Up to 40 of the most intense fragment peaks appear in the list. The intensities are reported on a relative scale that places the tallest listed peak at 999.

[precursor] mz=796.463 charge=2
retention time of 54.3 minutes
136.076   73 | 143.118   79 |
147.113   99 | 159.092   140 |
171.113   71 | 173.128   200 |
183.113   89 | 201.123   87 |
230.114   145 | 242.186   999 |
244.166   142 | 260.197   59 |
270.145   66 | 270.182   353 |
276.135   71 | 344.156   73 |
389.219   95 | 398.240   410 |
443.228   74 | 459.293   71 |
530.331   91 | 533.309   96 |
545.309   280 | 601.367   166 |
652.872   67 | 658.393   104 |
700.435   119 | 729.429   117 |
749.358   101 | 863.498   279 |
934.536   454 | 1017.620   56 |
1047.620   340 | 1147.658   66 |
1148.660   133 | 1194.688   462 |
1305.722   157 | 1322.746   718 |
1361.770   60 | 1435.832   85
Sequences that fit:
1. [+57.0215]-VIQFLAYVAASKPK - likely
Observed mass: 1590.911 Da
Peak labels:
immonium Y: 136.08
VA-28 internal: 143.12
y1: 147.11
VA internal: 171.11
AAS internal: 230.11
a2: 242.19
y2: 244.17
b2: 270.18
QF internal: 276.14
IQF internal: 389.22
b3: 398.24
y4: 459.29
y5: 530.33
b4: 545.31
y6: 601.37
y12-18^2: 652.87
b5: 658.39
y7: 700.44
b6: 729.43
y8: 863.50
y9: 934.54
y10: 1047.62
y11: 1194.69
y12-17: 1305.72
y12: 1322.75
y13: 1435.83

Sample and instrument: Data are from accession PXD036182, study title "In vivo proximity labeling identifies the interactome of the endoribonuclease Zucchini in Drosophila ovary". Taxonomy: Drosophila melanogaster. Recorded for this sample: material: ovary; genotype: transgenic Zucchini-TurboID; treatment: bait: Zucchini-TurboID; extract: streptavidin-enriched biotinylated peptides. Enzymatic digestion was performed using trypsin. Which instrument and fragmentation? Orbitrap Eclipse and HCD.